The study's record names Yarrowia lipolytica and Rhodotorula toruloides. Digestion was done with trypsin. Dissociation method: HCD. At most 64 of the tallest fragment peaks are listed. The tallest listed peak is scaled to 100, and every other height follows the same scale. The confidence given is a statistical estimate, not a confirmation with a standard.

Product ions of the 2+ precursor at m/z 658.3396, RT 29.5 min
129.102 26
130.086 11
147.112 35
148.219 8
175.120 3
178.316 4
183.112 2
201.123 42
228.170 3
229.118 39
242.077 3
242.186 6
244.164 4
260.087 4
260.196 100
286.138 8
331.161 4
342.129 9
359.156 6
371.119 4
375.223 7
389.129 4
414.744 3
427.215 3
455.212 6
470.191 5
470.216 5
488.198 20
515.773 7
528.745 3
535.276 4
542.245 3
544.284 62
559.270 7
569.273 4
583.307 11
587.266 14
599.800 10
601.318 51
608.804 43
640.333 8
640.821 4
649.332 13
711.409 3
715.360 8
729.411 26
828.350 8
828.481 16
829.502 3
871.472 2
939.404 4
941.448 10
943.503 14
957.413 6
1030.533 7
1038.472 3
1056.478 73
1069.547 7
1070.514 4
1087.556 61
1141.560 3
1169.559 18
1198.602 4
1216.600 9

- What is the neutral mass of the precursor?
  1314.665 Da, where the mass equals 2 times (m/z − 1.00728).

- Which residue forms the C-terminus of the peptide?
  Lysine (K)

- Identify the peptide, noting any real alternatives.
  #1 VEGSDVKPEDIK	99%

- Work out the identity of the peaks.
  y2 at 260.196, b10 at 1056.478, y10++ at 544.284, y10 at 1087.556, y5 at 601.318, y11++ at 608.804, a2 at 201.123, b2 at 229.118, y1 at 147.112, y1-H2O at 129.102, y6 at 729.411, b5 at 488.198, b11 at 1169.559, y7 at 828.481, b6 at 587.266, y8 at 943.503, parent-H2O++ at 649.332, y1-NH3 at 130.086, y5-H2O at 583.307, y11-H2O++ at 599.800, b9 at 941.448, y11 at 1216.600, internal PED at 342.129, b3 at 286.138, b7 at 715.360, a6 at 559.270, y9 at 1030.533, y3 at 375.223, y10-H2O at 1069.547, y9++ at 515.773, internal PEDI at 455.212, y2-H2O at 242.186, internal GSDV at 359.156, b5-H2O at 470.191, internal EGSD at 389.129, internal GSD at 260.087, y10-H2O++ at 535.276, y11-H2O at 1198.602, y7++ at 414.744, internal GSD-H2O at 242.077, b10++ at 528.745, internal VK at 228.170, b10-H2O at 1038.472

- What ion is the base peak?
  At m/z 260.196: y2, corresponding to the last 2 residues (IK), charge 1+.

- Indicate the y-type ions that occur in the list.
  y1, y2, y3, y5, y6, y7, y8, y9, y10 and y11.

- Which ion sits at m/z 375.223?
  The m/z 375.223 peak is y3, meaning the last 3 residues (DIK), charge 1+.